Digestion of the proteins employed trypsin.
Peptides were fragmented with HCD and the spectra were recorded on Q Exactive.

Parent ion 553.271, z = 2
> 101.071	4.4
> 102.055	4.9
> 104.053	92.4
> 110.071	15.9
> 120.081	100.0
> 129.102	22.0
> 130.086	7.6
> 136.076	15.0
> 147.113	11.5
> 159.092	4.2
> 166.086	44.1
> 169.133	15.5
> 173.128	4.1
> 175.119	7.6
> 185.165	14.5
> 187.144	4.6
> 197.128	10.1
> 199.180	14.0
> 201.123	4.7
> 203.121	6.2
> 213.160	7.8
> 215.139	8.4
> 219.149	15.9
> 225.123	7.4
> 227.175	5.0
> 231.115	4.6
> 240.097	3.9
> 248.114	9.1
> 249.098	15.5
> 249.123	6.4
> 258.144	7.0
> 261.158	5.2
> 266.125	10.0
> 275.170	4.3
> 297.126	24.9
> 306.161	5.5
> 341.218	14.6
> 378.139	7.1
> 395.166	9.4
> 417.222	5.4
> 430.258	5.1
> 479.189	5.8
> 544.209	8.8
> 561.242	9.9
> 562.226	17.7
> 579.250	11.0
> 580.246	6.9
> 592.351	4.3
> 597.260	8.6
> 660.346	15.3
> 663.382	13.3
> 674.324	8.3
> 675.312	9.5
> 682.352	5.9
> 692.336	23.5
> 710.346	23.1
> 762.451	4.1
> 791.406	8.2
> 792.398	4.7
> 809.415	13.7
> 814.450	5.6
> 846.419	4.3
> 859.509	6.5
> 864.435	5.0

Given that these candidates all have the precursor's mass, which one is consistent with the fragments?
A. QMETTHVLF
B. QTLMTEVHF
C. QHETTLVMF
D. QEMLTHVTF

Selected: C, QHETTLVMF.

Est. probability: 99%
Identified fragments: 101.071 [a1], 102.055 [imm E], 104.053 [imm M], 110.071 [imm H], 120.081 [imm F], 166.086 [y1], 185.165 [internal-LV-CO], 187.144 [internal-TL-CO], 197.128 [internal-TL-H2O], 203.121 [internal-VM-CO], 213.160 [internal-LV], 215.139 [internal-TL], 231.115 [internal-VM], 240.097 [b4-NH3^2+], 248.114 [b2-H2O], 249.098 [b2-NH3], 266.125 [b2], 297.126 [y2], 378.139 [b3-NH3], 395.166 [b3], 479.189 [b4-NH3], 579.250 [b5-H2O], 597.260 [b5], 682.352 [a6], 692.336 [b6-H2O], 710.346 [b6], 791.406 [b7-H2O], 809.415 [b7]